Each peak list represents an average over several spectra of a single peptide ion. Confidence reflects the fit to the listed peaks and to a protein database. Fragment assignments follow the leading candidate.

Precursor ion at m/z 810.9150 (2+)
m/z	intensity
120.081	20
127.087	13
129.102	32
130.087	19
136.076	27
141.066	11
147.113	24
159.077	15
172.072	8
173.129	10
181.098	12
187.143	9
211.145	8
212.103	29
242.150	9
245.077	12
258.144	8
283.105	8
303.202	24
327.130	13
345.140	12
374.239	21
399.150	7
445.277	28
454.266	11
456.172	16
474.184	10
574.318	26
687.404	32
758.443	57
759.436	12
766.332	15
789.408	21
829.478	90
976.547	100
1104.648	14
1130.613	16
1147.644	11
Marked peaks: 147.113: y1 +K, 303.202: y3 +GV, 374.239: y4 +A, 445.277: y5 +A, 574.318: y6 +E, 687.404: y7 +L, 758.443: y8 +A, 829.478: y9 +A, 976.547: y10 +F, 1147.644: y11 +K(+43.01), 159.077: b2 +GT, 345.140: b4 +AD, 474.184: b5 +E, 129.102: y1-H2O, 130.087: y1-NH3, 1130.613: y11-NH3, 141.066: b2-H2O, 212.103: b3-H2O, 327.130: b4-H2O, 456.172: b5-H2O, 245.077: int(DE), 120.081: imm(F), 759.436: y8 isotope
Best candidate: GTADEK(+43.01)FAALEAAGVK
Probability correct: 0.99
Chemical formula: C70H113N19O25 | Calculated monoisotopic mass: 1619.8155 Da | Matched intensity: 78% | Cleavages seen: 12 of 15 | Order not shown by the fragments: G1-T2, A3-D4, G14-V15

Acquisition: The sample analysed here came from Escherichia coli. Fragmentation = HCD.